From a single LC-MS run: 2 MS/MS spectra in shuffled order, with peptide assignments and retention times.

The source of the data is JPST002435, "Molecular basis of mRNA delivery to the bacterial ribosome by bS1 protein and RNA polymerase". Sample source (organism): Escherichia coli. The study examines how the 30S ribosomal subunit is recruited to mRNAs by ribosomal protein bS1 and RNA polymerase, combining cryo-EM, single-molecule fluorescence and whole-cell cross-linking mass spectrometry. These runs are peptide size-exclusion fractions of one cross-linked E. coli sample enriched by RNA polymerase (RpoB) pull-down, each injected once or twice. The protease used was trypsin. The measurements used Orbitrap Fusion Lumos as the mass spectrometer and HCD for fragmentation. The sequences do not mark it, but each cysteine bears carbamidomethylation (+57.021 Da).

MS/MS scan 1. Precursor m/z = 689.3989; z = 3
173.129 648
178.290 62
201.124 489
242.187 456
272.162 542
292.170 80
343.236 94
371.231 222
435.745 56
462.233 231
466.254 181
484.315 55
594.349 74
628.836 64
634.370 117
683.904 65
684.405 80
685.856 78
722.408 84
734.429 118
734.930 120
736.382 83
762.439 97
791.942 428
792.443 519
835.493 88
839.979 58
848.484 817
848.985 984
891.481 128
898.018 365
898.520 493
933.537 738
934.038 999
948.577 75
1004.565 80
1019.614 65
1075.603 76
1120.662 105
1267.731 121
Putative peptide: SLAVLDTVFTALLQKPHGR - high
Interpreted peaks:
173.129 648 a2
178.290 62 ?
201.124 489 b2
242.187 456 ?
272.162 542 b3
292.170 80 ?
343.236 94 a4
371.231 222 b4
435.745 56 ?
462.233 231 ?
466.254 181 y4
484.315 55 b5
594.349 74 y5
628.836 64 ?
634.370 117 y11(2+)
683.904 65 y12(2+)
684.405 80 y12(2+) isotope
685.856 78 ?
722.408 84 y6
734.429 118 y13(2+)
734.930 120 y13(2+) isotope
736.382 83 ?
762.439 97 ?
791.942 428 y14(2+)
792.443 519 y14(2+) isotope
835.493 88 y7
839.979 58 y15-NH3(2+)
848.484 817 y15(2+)
848.985 984 y15(2+) isotope
891.481 128 ?
898.018 365 y16(2+)
898.520 493 y16(2+) isotope
933.537 738 y17(2+)
934.038 999 y17(2+) isotope
948.577 75 y8
1004.565 80 ?
1019.614 65 y9
1075.603 76 ?
1120.662 105 y10
1267.731 121 y11
Retention time: 81.9 min

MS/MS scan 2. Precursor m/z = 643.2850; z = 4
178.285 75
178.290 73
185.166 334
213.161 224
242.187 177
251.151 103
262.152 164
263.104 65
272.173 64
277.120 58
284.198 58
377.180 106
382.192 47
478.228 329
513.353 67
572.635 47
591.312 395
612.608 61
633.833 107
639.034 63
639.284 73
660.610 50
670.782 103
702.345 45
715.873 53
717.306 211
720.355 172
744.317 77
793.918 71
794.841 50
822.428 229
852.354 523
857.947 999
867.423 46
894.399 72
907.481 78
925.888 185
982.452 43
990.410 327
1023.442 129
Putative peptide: LHMGYDPHTCQFTDFELTDSR - high
Interpreted peaks:
178.285 75 ?
178.290 73 ?
185.166 334 ?
213.161 224 ?
242.187 177 ?
251.151 103 b2
262.152 164 y2
263.104 65 int DF
272.173 64 ?
277.120 58 int FE
284.198 58 ?
377.180 106 y3
382.192 47 b3
478.228 329 y4
513.353 67 ?
572.635 47 ?
591.312 395 y5
612.608 61 ?
633.833 107 ?
639.034 63 precursor-NH3(4+)
639.284 73 precursor-NH3(4+) isotope
660.610 50 b16(3+)
670.782 103 b11(2+)
702.345 45 y6-H2O
715.873 53 ?
717.306 211 b6
720.355 172 y6
744.317 77 b12(2+)
793.918 71 ?
794.841 50 b13(2+)
822.428 229 ?
852.354 523 b14(2+)
857.947 999 ?
867.423 46 y7
894.399 72 ?
907.481 78 ?
925.888 185 b15(2+)
982.452 43 y8
990.410 327 b16(2+)
1023.442 129 ?
Retention time: 54.8 min